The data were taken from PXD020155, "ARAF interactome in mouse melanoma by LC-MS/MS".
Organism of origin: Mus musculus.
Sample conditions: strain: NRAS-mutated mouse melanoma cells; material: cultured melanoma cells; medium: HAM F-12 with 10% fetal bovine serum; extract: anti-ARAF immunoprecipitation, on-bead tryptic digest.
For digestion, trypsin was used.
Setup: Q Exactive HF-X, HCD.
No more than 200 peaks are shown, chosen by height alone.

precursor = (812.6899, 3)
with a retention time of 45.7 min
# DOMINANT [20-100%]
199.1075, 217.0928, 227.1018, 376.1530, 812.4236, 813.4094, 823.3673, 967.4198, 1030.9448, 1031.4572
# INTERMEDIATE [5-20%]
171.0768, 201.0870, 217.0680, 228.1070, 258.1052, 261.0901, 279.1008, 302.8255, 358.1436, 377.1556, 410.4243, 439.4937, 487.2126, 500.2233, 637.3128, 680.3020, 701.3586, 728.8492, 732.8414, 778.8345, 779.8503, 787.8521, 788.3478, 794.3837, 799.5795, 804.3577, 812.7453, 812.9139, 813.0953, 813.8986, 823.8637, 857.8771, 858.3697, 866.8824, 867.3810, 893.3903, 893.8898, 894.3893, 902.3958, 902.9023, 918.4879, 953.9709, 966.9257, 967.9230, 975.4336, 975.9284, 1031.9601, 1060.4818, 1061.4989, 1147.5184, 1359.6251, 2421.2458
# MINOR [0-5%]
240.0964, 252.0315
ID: TNFHQRFESPDSQASAEQPEM
Match confidence: 0.99
Molecular formula: C102H150N30O38S | Theoretical neutral mass: 2435.0448 Da | Error: +1.3 ppm | Explained intensity: 55% | From protein: Vacuolar protein sorting-associated protein 26A (Vps26a, P40336) | Location: 307-327 | Organism: Mus musculus | Measured neutral mass: 2435.048 Da | Stretches of unproven order: T1-H4, Q5-E8, P10-D11, S12-Q13, E20-M21
Ions assigned:
m/z 199.1075: internal-PE-CO
m/z 201.0870: internal-AE
m/z 227.1018: internal-PE
m/z 228.1070: internal-PE isotope
m/z 240.0964: internal-EQ-H2O
m/z 258.1052: internal-EQ
m/z 261.0901: y2-H2O
m/z 279.1008: y2
m/z 358.1436: y3-H2O
m/z 376.1530: y3
m/z 377.1556: y3 isotope
m/z 500.2233: b4
m/z 680.3020: b11(2+)
m/z 778.8345: b13-H2O(2+)
m/z 787.8521: b13(2+)
m/z 788.3478: b13(2+) isotope
m/z 823.3673: b14(2+)
m/z 823.8637: b14(2+) isotope
m/z 857.8771: b15-H2O(2+)
m/z 866.8824: b15(2+)
m/z 867.3810: b15(2+) isotope
m/z 893.3903: b16-H2O(2+)
m/z 893.8898: b16-H2O(2+) isotope
m/z 894.3893: b16-H2O(2+) 2nd isotope
m/z 902.3958: b16(2+)
m/z 902.9023: b16(2+) isotope
m/z 966.9257: b17(2+)
m/z 967.4198: b17(2+) isotope
m/z 967.9230: b17(2+) 2nd isotope
m/z 1030.9448: b18(2+)
m/z 1060.4818: b8
m/z 1147.5184: b9
m/z 1359.6251: b11